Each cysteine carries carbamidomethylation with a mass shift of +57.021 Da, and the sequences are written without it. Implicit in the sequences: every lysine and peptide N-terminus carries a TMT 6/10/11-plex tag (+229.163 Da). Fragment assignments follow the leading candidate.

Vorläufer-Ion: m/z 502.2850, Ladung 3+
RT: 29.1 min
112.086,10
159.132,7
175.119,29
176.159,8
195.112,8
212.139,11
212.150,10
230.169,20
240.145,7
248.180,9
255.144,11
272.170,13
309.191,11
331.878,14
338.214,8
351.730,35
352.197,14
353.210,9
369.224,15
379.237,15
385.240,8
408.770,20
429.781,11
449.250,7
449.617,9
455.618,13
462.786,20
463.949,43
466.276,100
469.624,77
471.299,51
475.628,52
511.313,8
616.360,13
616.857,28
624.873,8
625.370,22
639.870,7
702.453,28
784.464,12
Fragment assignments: immonium R-NH3 (112.09), y1 (175.12), PP internal (195.11), tag ion (230.17), y2-NH3 (255.14), y2 (272.17), b2++ (351.73), y3-NH3 (352.20), y6-H3PO4++ (353.21), y3 (369.22), b3++ (429.78), y4-NH3 (449.25), y4 (466.28), precursor-H3PO4+++ (469.62), b4-H3PO4++ (471.30), b2 (702.45)
Interpretation: KDRT(ph)PPPR [very strong]
Modified residues: phosphorylation on T4
Formula: C57[13C]8H112N17[15N]2O19P
Mass error: +0.2 ppm
Share of listed intensity explained: 55%
Bond coverage: 6 of 7
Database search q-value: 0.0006
Order not shown by the fragments: K1-D2

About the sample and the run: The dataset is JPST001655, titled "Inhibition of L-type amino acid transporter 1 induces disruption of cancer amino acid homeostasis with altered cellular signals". Sample organism: Homo sapiens. Conditions of this sample: material: biliary tract cancer cells; strain: KKU-100; time: 30 min; extract: Fe(III)-IMAC phosphopeptide enrichment. Proteolysis was carried out with trypsin. Instrument | Q Exactive.